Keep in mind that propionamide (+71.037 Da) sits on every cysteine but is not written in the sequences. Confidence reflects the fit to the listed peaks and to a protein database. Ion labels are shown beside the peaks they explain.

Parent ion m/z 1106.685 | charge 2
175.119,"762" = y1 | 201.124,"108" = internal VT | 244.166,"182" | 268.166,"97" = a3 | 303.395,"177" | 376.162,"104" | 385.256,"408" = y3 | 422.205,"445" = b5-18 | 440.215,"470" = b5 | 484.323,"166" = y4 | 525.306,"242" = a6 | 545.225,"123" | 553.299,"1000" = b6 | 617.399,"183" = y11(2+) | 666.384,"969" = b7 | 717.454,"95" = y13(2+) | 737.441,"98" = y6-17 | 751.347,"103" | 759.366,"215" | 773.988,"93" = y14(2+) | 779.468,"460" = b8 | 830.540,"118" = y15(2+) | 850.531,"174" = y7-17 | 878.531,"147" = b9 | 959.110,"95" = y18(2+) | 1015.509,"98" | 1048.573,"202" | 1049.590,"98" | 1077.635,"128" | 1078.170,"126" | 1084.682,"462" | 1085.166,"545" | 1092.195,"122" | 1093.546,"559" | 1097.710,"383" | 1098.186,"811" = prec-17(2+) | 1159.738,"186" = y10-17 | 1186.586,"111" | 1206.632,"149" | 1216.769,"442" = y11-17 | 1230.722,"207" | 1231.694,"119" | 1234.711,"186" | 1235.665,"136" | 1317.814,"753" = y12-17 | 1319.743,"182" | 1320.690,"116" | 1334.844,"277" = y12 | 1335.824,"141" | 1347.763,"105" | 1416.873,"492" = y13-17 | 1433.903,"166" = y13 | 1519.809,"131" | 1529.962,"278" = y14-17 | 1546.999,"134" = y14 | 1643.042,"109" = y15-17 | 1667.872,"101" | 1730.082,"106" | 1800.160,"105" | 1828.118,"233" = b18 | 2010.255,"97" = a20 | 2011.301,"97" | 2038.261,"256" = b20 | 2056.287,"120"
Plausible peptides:
  (pyro)-QLASGLLLVTGPLVLNRVPLR	near certain
Modifications: cyclisation to pyroglutamate on the N-terminus
Elemental formula: C102H178N28O26
Theoretical neutral mass: 2211.3467 Da
Intensity explained: 64%
Cleavages seen: 10 of 20
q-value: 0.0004
Species: Homo sapiens
Order not fixed by the main ion series: Q1-A3, S4-G5, G11-R17, P19-L20

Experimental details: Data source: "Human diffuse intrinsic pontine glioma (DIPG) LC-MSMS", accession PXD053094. Species of origin: Homo sapiens. Sample conditions: material: anti-Flag immunoprecipitate from whole-cell lysate; extract: Flag affinity pull-down, SDS-PAGE gel bands. The proteins underwent trypsin digestion. Instrument used: Q Exactive HF. Fragmentation used: HCD.